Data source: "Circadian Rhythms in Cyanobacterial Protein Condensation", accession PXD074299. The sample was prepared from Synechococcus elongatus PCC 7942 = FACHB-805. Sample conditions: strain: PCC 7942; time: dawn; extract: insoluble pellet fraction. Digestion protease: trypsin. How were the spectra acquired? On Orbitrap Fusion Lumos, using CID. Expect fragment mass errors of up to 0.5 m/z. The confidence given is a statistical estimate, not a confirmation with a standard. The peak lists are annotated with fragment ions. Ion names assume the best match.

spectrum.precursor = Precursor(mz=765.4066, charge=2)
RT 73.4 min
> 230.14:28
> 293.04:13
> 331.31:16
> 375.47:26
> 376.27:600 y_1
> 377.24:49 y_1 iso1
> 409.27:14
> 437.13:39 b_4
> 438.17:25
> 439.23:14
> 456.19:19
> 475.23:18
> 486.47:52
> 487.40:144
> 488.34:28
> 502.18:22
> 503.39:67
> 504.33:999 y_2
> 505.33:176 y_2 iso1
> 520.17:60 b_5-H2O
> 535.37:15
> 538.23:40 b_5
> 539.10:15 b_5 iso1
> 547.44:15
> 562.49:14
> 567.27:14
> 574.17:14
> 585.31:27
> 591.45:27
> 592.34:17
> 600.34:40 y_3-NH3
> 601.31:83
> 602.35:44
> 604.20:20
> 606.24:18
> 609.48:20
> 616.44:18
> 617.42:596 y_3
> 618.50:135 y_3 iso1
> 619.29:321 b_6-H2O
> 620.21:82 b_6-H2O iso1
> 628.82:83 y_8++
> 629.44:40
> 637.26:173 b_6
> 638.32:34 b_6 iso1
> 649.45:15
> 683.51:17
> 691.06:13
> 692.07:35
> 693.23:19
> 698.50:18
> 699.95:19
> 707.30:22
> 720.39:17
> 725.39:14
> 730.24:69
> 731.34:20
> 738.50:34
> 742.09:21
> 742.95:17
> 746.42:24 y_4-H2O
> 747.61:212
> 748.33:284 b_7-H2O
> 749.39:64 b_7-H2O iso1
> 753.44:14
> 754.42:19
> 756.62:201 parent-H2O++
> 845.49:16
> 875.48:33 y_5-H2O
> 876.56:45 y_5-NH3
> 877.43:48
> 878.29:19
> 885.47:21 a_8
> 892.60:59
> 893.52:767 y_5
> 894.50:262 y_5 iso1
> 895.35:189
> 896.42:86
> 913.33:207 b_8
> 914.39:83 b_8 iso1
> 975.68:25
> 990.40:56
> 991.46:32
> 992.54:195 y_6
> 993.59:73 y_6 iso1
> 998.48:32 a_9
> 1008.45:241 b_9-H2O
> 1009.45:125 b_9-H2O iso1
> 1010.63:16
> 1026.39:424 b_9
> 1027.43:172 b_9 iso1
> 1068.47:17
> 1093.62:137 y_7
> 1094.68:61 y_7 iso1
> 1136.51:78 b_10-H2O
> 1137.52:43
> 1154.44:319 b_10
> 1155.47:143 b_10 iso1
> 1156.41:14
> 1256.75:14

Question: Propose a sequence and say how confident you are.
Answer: GSEYTVEFLQK[TMT6plex] (prob. 0.99)